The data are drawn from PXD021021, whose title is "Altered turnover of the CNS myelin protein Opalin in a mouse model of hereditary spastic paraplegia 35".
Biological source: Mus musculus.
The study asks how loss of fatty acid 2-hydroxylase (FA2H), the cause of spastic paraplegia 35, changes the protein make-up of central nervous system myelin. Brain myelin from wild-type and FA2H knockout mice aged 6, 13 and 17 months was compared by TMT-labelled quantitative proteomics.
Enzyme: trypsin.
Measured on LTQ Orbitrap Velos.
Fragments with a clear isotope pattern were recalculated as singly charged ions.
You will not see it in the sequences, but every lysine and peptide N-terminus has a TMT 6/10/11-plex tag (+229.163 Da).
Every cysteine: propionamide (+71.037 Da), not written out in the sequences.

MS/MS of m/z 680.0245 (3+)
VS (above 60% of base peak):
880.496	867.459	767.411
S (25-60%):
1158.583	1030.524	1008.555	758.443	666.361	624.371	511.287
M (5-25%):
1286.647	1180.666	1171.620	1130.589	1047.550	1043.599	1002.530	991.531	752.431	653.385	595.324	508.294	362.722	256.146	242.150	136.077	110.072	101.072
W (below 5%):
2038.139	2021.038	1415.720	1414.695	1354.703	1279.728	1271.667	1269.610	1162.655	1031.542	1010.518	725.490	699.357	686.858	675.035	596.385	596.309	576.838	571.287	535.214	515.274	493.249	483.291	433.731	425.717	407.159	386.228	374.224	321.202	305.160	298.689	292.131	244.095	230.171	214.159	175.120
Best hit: SGHIQDYQITASSVFR
Reliability: high
Alternatives: none in contention
Modifications: only the fixed ones | Elemental formula: C87[13C]4H141N24[15N]O28 | Theoretical neutral mass: 2037.0482 Da | Precursor mass error: +1.7 ppm | Matched intensity: 84% | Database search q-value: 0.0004 | Protein match: EGF-like repeat and discoidin I-like domain-containing protein 3 (Edil3, O35474) | Position in protein: 327-342 | Protein's organism: Mus musculus | Observed mass: 2037.052 Da
Fragment ions: {"175.12": "y1", "508.29": "y4", "595.32": "y5", "666.36": "y6", "767.41": "y7", "880.50": "y8", "1008.56": "y9", "1171.62": "y10", "1286.65": "y11", "1414.70": "y12", "374.22": "b2", "511.29": "b3", "256.15": "b3 2+", "624.37": "b4", "752.43": "b5", "867.46": "b6", "1030.52": "b7", "1158.58": "b8", "1271.67": "b9", "686.86": "b10 2+", "305.16": "y2-NH3", "991.53": "y9-NH3", "1269.61": "y11-NH3", "425.72": "b6-NH3 2+", "571.29": "b8-NH3 2+", "1354.70": "b10-H2O", "483.29": "a3", "1002.53": "a7", "1130.59": "a8", "214.16": "internal-IQ-CO", "242.15": "internal-IQ", "244.10": "internal-QD", "292.13": "internal-YQ", "407.16": "internal-QDY", "535.21": "internal-QDYQ", "101.07": "Imm-Q", "110.07": "Imm-H", "136.08": "Imm-Y", "230.17": "cleaved tag"}